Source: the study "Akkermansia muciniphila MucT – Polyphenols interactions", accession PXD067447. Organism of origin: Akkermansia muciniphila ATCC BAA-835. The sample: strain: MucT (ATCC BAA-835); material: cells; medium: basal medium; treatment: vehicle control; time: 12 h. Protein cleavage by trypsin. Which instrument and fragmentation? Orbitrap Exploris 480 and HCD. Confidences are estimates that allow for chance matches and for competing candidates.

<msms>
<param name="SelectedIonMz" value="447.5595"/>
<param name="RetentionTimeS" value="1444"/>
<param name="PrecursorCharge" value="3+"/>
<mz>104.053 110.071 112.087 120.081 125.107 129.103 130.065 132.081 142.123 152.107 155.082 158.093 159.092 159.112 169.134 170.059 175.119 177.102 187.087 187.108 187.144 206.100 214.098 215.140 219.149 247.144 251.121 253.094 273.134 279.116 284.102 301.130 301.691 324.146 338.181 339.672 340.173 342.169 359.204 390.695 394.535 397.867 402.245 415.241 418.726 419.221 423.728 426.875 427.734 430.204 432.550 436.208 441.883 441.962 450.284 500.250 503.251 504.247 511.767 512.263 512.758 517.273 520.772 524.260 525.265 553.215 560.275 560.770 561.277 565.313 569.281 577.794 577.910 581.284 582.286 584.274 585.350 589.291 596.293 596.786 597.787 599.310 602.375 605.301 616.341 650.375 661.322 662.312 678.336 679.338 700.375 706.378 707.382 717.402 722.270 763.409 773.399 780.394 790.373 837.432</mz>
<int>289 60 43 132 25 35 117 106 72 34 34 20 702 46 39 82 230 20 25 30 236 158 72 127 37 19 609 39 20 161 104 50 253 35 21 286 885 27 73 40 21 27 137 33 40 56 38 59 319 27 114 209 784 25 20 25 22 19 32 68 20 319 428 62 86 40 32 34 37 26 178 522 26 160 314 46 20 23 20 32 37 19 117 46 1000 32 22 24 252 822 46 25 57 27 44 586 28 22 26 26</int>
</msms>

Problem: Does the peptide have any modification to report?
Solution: No modifications to list.

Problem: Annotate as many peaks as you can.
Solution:
mz,ion
110.071,immonium H
112.087,immonium R-NH3
158.093,y1-NH3
159.092,immonium W
175.119,y1
273.134,a2
284.102,b2-NH3
301.130,b2
301.691,y5++
359.204,y6++
415.241,y3-NH3
418.726,y7-H2O++
419.221,y7-NH3++
427.734,y7++
441.883,precursor-NH3+++
511.767,y8-H2O++
512.263,y8-NH3++
520.772,y8++
553.215,int. NWHD
569.281,y9-NH3++
577.794,y9++
585.350,y5-NH3
602.375,y5
700.375,y6-NH3
717.402,y6
722.270,b5-NH3
837.432,y7-NH3

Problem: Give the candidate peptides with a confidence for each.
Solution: WNWHDGLTRR, confident
Another precursor seems to contribute: MFVDNIR, 2+, precursor 447.73. Ions: b2 279.116, y3 402.245, y4 517.273, y5 616.341, y6 763.409